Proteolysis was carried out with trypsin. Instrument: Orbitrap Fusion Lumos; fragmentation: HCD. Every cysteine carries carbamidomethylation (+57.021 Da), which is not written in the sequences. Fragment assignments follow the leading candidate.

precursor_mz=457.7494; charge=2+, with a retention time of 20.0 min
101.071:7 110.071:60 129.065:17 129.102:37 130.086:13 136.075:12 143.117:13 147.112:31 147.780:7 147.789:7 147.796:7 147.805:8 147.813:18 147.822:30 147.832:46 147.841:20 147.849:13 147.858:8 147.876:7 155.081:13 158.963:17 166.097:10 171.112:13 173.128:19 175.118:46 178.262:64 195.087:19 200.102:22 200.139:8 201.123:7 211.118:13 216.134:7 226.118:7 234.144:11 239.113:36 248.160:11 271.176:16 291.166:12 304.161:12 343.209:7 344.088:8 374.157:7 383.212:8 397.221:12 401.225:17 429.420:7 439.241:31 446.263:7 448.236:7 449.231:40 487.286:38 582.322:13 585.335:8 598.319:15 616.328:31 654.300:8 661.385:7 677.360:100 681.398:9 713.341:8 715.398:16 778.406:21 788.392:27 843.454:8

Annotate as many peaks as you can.
y1 (147.112); y2 (234.144); y3 (291.166); y5 (487.286); y6 (616.328); y7 (715.398); y9 (843.454); b2 (129.065); b3 (200.102); y1-18 (129.102); y1-17 (130.086); y2-18 (216.134); y6-18 (598.319); a2 (101.071)

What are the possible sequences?
- AGAVEPVGSK, probability 0.99